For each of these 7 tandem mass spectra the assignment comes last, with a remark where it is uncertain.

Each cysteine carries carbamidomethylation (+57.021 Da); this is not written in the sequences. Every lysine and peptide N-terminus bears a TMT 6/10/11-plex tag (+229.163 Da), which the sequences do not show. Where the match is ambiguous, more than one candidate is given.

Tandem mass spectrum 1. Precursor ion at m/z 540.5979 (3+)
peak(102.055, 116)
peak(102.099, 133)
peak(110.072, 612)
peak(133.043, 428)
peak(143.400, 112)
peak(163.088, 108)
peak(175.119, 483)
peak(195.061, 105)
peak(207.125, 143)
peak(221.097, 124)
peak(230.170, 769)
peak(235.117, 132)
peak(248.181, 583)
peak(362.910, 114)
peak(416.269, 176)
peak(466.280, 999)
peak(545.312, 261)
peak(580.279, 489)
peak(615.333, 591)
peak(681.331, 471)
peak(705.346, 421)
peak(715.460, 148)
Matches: {"VSECPHTYQNR": "95%"}
Modifications: only the fixed ones | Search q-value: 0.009
Fragment matches:
175.119 → y1 +R
580.279 → y4 +YQN
681.331 → y5 +T
416.269 → b2 +VS
545.312 → b3 +E
705.346 → b4 +C
102.055 → imm(E)
110.072 → imm(H)
133.043 → imm(C(cam))
230.170 → tag ion

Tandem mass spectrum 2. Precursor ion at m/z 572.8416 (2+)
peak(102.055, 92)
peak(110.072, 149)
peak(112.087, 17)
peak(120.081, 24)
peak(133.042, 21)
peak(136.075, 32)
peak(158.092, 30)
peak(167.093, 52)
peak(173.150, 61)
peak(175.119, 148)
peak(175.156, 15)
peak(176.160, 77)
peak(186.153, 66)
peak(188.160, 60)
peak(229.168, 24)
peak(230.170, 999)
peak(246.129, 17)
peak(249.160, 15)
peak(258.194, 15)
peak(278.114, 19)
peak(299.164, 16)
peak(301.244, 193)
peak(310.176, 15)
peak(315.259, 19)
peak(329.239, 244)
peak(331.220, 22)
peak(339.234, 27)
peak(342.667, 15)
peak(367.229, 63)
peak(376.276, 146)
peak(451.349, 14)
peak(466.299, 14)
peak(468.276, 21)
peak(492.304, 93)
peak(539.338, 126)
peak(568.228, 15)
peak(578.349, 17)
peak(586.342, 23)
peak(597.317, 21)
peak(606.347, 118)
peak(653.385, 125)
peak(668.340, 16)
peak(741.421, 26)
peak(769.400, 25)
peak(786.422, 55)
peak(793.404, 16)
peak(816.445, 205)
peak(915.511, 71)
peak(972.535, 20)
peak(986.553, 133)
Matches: unknown

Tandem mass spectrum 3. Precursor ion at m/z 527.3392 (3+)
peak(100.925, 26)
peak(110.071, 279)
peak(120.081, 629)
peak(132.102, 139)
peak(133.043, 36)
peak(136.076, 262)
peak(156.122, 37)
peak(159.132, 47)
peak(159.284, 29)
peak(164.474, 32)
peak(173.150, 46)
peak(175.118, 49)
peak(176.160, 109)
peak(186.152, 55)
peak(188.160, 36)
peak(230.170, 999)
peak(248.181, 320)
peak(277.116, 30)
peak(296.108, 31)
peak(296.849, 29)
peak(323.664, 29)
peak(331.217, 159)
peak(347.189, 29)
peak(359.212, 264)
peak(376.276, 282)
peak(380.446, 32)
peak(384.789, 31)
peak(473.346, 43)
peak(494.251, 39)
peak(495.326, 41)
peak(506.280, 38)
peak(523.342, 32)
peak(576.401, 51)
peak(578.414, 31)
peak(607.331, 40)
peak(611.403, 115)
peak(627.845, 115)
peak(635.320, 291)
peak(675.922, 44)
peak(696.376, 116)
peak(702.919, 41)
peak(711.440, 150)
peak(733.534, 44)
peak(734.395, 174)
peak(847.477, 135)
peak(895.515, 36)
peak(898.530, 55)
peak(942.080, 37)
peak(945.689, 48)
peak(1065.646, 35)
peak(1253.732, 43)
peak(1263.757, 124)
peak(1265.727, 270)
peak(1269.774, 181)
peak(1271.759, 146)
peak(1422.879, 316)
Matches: {"EFEVLKK": "85%"}
Modifications: only the fixed ones | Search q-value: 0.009
Fragment matches:
376.276 → y1 +K
733.534 → y2 +K
945.689 → y4 +VL
473.346 → y4(2+)
611.403 → y6(2+) +FE
359.212 → b1 +E
506.280 → b2 +F
635.320 → b3 +E
734.395 → b4 +V
847.477 → b5 +L
331.217 → a1
607.331 → a3
120.081 → imm(F)
230.170 → tag ion

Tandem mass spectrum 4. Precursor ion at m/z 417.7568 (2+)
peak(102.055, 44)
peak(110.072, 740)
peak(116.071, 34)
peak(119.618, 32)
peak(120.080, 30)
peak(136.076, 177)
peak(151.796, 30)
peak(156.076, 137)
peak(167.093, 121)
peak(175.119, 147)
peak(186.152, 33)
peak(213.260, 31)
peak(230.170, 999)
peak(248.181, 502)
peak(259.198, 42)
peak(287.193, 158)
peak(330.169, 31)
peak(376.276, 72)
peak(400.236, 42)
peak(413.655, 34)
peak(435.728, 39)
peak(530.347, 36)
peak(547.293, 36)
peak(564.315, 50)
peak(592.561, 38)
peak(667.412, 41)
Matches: no confident match

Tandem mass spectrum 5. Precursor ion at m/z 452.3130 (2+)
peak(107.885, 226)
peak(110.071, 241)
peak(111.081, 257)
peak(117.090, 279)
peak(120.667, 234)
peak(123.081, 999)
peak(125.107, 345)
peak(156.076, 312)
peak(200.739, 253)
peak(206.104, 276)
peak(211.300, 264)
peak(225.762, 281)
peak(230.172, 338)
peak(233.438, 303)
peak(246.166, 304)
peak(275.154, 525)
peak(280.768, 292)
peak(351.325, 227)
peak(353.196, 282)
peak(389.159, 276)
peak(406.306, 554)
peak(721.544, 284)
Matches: unassigned

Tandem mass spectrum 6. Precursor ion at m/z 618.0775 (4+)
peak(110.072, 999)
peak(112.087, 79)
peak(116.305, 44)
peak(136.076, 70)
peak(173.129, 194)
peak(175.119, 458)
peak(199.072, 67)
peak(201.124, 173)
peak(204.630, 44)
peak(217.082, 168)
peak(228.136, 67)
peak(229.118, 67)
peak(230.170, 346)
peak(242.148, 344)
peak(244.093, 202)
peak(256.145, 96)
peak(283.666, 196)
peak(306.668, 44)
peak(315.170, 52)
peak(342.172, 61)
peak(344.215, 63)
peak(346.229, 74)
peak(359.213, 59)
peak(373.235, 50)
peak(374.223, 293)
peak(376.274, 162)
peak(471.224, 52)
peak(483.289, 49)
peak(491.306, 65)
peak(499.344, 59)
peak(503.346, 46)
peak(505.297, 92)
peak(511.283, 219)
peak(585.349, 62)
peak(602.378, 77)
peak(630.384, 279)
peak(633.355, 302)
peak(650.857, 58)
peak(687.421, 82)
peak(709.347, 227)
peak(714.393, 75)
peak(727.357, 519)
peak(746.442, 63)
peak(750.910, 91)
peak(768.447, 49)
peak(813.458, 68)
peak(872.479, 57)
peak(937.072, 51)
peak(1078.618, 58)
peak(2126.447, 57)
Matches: {"GSHTDLESINENLVESALRR": "90%"}
Modifications: only the fixed ones | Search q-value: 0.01
Fragment matches:
175.119 → y1 +R
602.378 → y5
650.857 → y11(2+)
750.910 → y13(2+) +SI
374.223 → b2 +GS
511.283 → b3 +H
256.145 → b3(2+)
306.668 → b4(2+) +T
727.357 → b5 +D
585.349 → y5-NH3
714.393 → y6-NH3
813.458 → y7-NH3
709.347 → b5-H2O
346.229 → a2
483.289 → a3
173.129 → int SI-CO
199.072 → int TD-H2O
201.124 → int SI
217.082 → int TD
228.136 → int IN
229.118 → int DL
244.093 → int NE
110.072 → imm(H)
112.087 → imm(R-NH3)
230.170 → tag ion

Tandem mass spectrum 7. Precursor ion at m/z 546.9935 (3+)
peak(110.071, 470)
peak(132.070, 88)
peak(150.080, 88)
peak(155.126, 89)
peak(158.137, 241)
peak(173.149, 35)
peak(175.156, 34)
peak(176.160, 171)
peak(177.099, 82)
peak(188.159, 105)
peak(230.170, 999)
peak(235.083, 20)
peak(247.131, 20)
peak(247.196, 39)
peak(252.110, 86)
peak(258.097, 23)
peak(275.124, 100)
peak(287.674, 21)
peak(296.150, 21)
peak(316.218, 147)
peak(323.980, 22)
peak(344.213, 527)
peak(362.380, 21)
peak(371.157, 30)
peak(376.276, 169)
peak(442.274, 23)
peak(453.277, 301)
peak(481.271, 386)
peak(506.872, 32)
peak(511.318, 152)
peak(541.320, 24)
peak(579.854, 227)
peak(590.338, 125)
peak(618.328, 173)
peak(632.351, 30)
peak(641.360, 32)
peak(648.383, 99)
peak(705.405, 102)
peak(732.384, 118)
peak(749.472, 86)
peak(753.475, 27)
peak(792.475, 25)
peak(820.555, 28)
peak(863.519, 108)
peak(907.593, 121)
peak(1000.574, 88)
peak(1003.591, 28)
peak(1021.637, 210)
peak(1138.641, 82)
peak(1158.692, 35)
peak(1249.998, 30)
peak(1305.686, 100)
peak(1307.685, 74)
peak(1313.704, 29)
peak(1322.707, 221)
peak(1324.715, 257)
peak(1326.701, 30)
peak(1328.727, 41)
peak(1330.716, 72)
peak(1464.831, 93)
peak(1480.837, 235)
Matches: {"NHHNSSKK": "90%"}
Modifications: only the fixed ones | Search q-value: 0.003
Fragment matches:
376.276 → y1 +K
820.555 → y3 +SK
907.593 → y4 +S
1021.637 → y5 +N
511.318 → y5(2+)
1158.692 → y6 +H
579.854 → y6(2+)
648.383 → y7(2+) +H
344.213 → b1 +N
481.271 → b2 +H
618.328 → b3 +H
732.384 → b4 +N
632.351 → b7(2+) +SSK
316.218 → a1
453.277 → a2
590.338 → a3
541.320 → precursor-NH3(3+)
247.131 → int HH-CO
252.110 → int HN
275.124 → int HH
110.071 → imm(H)
230.170 → tag ion

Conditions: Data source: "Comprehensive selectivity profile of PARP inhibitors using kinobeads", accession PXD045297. Species sampled: Homo sapiens. Kinobeads competition pull-down with PARP inhibitors (olaparib, talazoparib, niraparib) in a lysate mix of human cell lines and placenta, in a 9-point dose-response with TMT quantification. The aim is to find kinase off-targets of each inhibitor. Digested with trypsin.